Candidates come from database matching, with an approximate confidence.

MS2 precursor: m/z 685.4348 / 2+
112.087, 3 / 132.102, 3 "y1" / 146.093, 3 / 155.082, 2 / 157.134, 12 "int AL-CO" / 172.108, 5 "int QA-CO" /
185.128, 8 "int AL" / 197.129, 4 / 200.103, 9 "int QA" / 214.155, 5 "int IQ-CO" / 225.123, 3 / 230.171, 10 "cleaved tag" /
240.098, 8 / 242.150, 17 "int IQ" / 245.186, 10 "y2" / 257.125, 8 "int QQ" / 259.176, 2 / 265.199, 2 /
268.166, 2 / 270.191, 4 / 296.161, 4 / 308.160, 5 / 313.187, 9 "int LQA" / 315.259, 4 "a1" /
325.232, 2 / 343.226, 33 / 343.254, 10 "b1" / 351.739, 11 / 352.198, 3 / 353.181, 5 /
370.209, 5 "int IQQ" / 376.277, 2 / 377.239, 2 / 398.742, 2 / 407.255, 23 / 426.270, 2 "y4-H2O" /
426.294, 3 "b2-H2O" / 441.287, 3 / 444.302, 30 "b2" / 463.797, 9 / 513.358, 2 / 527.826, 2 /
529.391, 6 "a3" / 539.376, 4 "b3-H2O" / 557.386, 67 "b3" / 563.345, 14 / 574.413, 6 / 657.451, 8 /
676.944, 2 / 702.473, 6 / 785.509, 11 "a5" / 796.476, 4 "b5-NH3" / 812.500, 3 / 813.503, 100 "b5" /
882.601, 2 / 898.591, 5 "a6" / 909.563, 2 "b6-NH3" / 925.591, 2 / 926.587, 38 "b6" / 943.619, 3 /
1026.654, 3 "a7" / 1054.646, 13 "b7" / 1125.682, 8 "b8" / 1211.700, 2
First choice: [+229.1629]-ITIQQLQALL
Match probability: 99%
Mods: a TMT 6/10/11-plex tag on the N-terminus
Calculated monoisotopic mass: 1368.8543 Da
Mass error: +0.5 ppm
Measured neutral mass: 1368.855 Da
Stretches of unproven order: none

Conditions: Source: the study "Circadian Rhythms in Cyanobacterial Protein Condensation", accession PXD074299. Species sampled: Synechococcus elongatus PCC 7942 = FACHB-805. The study asks how the circadian clock controls glycogen metabolism in the cyanobacterium Synechococcus elongatus PCC 7942, focusing on rhythmic condensation of glycogen synthase GlgA. Cells collected at dawn and dusk were separated into insoluble pellet and soluble supernatant fractions, and their proteomes were compared by TMT-labelled quantitative proteomics. Experimental condition: strain: PCC 7942; time: dusk; extract: soluble supernatant fraction. Digestion of the proteins employed trypsin. Spectra were recorded on Orbitrap Fusion Lumos using HCD fragmentation.